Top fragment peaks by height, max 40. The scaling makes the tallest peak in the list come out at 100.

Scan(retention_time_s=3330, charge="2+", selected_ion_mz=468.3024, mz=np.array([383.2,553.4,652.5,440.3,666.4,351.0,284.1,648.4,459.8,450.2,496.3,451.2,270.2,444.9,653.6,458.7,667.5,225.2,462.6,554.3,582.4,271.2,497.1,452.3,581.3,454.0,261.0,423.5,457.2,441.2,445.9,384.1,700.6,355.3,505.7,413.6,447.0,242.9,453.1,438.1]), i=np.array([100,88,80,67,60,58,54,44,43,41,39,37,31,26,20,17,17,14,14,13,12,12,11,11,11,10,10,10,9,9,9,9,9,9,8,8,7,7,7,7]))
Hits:
* GLVLLRPPA [99%]
Mods: none
Chemical formula: C44H78N12O10
Monoisotopic mass: 934.5964 Da
Protein match: Ribonucleases P/MRP protein subunit POP1 (POP1, Q99575)
Protein positions: 1003-1011
Protein's organism: Homo sapiens
Cleavage: one end was not made by the enzyme
Annotation: 383.2 (b4 or y7^2), 553.4 (y5), 652.5 (b6), 440.3 (y4), 666.4 (y6), 284.1 (y3), 496.3 (b5), 270.2 (b3), 653.6 (b6 13C), 667.5 (y6 13C), 554.3 (y5 13C), 497.1 (b5 13C), 441.2 (y4 13C), 355.3 (a4)

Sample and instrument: Taxonomy: Homo sapiens. Peptides were generated by digestion with trypsin. Mass spectrometer LTQ Orbitrap Velos, fragmentation CID. Expect fragment mass errors of up to 0.5 m/z.